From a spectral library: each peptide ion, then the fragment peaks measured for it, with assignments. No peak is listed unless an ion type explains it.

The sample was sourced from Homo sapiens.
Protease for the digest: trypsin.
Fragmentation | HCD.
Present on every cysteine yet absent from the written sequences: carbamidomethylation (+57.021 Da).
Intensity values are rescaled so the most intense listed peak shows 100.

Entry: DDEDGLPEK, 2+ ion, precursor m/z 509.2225
mz 102.055 intens 13.0 immonium E;
mz 129.102 intens 26.8 y1-H2O;
mz 130.086 intens 12.9 y1-NH3;
mz 143.118 intens 9.0 int GL-CO;
mz 147.113 intens 26.0 y1;
mz 171.113 intens 4.3 int GL;
mz 199.107 intens 8.4 int PE-CO;
mz 203.066 intens 35.0 a2;
mz 217.082 intens 7.0 int DE-CO;
mz 227.066 intens 4.0 int DE-H2O;
mz 227.102 intens 19.9 int PE;
mz 231.061 intens 39.9 b2;
mz 245.077 intens 6.7 int DE;
mz 258.144 intens 7.3 y2-H2O;
mz 276.156 intens 7.2 y2;
mz 342.092 intens 3.7 b3-H2O;
mz 355.197 intens 6.1 y3-H2O;
mz 360.105 intens 6.3 b3;
mz 373.208 intens 100.0 y3;
mz 486.292 intens 5.0 y4;
mz 532.151 intens 3.6 b5;
mz 543.313 intens 23.0 y5;
mz 658.340 intens 30.0 y6;
mz 769.368 intens 8.8 y7-H2O;
mz 787.382 intens 22.9 y7
Assignment confidence: 99%

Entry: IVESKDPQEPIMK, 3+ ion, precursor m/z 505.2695
mz 101.071 intens 7.8 immonium Q;
mz 102.055 intens 17.7 immonium E;
mz 104.053 intens 7.1 immonium M;
mz 129.102 intens 100.0 y1-H2O;
mz 130.086 intens 15.6 y1-NH3;
mz 147.113 intens 30.7 y1;
mz 185.165 intens 99.7 a2;
mz 201.123 intens 23.7 int VE-CO;
mz 213.159 intens 20.6 b2;
mz 216.134 intens 16.2 int SK;
mz 226.119 intens 8.1 int PQ;
mz 229.117 intens 11.1 int VE;
mz 244.130 intens 8.3 int KD;
mz 278.153 intens 28.6 y2;
mz 331.160 intens 8.0 int SKD;
mz 355.162 intens 7.3 int PQE;
mz 421.723 intens 6.7 y7++;
mz 460.204 intens 14.3 int ESKD;
mz 488.290 intens 35.6 y4;
mz 543.288 intens 11.4 y9++;
mz 586.803 intens 17.7 y10++;
mz 617.333 intens 8.2 y5;
mz 642.317 intens 26.7 y11-H2O++;
mz 651.325 intens 19.3 y11++;
mz 692.341 intens 5.5 y12-NH3++;
mz 700.859 intens 14.6 y12++;
mz 842.443 intens 73.3 y7;
mz 957.471 intens 20.4 y8
Assignment confidence: 99%

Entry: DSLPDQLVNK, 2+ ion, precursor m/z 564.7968
mz 101.071 intens 9.7 immonium Q;
mz 129.102 intens 32.0 y1-H2O;
mz 130.086 intens 10.7 y1-NH3;
mz 147.112 intens 18.7 y1;
mz 175.071 intens 13.8 a2;
mz 185.056 intens 8.5 b2-H2O;
mz 203.066 intens 20.4 b2;
mz 261.156 intens 15.6 y2;
mz 298.139 intens 25.6 b3-H2O;
mz 341.145 intens 19.6 int PDQ;
mz 360.223 intens 8.5 y3;
mz 407.226 intens 58.2 y7++;
mz 454.228 intens 22.7 int LPDQ;
mz 473.303 intens 6.7 y4;
mz 553.298 intens 13.0 int PDQLV;
mz 601.365 intens 13.0 y5;
mz 716.391 intens 14.6 y6;
mz 796.414 intens 5.1 y7-NH3;
mz 813.444 intens 100.0 y7
Assignment confidence: 99%